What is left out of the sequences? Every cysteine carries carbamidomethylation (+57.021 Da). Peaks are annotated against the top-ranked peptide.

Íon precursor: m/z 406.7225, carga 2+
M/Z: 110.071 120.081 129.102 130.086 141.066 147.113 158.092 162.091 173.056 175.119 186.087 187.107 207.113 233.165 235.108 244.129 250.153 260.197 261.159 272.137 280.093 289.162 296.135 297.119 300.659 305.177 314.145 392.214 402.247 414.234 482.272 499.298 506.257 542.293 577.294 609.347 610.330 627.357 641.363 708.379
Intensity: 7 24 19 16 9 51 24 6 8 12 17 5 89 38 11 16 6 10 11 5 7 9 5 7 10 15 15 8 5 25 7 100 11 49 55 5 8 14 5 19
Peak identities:
175.119,y1 +R
289.162,y2 +N
402.247,y3 +I
499.298,y4 +P
250.153,y4(2+)
627.357,y5 +Q
186.087,b2 +NA
314.145,b3 +Q
272.137,y2-NH3
482.272,y4-NH3
610.330,y5-NH3
296.135,b3-H2O
297.119,b3-NH3
158.092,a2
Best hit: NAQPINR
Confidence in the match: almost certain
Mods: none
Chemical formula: C33H57N13O11
Calculated monoisotopic mass: 811.4300 Da
Protein's organism: Phaffia rhodozyma
Precursor neutral mass: 811.430 Da

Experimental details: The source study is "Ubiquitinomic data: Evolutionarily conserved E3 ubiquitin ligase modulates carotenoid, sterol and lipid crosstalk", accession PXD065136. The sample under study is from Phaffia rhodozyma. The proteins underwent trypsin digestion. Run on Q Exactive HF-X, fragmented with HCD.